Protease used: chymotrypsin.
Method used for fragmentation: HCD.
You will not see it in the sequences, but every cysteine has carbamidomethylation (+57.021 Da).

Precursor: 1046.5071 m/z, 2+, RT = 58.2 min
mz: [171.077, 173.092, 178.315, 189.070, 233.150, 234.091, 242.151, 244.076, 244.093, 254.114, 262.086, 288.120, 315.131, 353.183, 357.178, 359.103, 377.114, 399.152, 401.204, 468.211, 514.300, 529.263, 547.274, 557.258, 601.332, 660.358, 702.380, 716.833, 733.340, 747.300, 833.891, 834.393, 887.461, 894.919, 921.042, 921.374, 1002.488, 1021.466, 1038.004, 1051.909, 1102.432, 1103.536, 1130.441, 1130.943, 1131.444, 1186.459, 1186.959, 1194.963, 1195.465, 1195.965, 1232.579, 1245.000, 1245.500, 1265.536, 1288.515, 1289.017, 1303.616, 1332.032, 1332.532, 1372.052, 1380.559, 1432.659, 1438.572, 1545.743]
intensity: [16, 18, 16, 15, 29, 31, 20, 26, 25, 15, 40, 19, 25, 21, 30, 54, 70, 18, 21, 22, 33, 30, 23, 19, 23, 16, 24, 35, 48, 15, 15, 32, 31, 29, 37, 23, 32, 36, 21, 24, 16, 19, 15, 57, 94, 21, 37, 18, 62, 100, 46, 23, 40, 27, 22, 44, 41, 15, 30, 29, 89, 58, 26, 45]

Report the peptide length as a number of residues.
Number of residues: 20.

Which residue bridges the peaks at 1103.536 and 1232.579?
The match is glutamate (E): gap 129.043, residue mass 129.043.

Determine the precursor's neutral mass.
That works out to 2091.000 Da: (m/z − 1.00728) × 2.

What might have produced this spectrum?
VSAKQSTGQDTEAELQDATL
Match probability: 99%
Next best: nothing close

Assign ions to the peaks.
| m/z | ion |
|---|---|
| 233.150 | y2 |
| 288.120 | DAT internal |
| 315.131 | QDA internal |
| 357.178 | LQD internal |
| 401.204 | y4-18 |
| 514.300 | b5 |
| 529.263 | y5-18 |
| 547.274 | y5 |
| 601.332 | b6 |
| 660.358 | y6 |
| 702.380 | b7 |
| 716.833 | b14^2 |
| 887.461 | b9 |
| 894.919 | b17^2 |
| 1002.488 | b10 |
| 1038.004 | parent-17^2 |
| 1103.536 | b11 |
| 1232.579 | b12 |
| 1303.616 | b13 |
| 1432.659 | b14 |
| 1545.743 | b15 |

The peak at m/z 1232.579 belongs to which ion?
m/z 1232.579 is b12: the first 12 residues (VSAKQSTGQDTE), charge 1+.

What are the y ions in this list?
y2, y5 and y6.

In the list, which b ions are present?
b5, b6, b7, b9, b10, b11, b12, b13, b14, b15 and b17.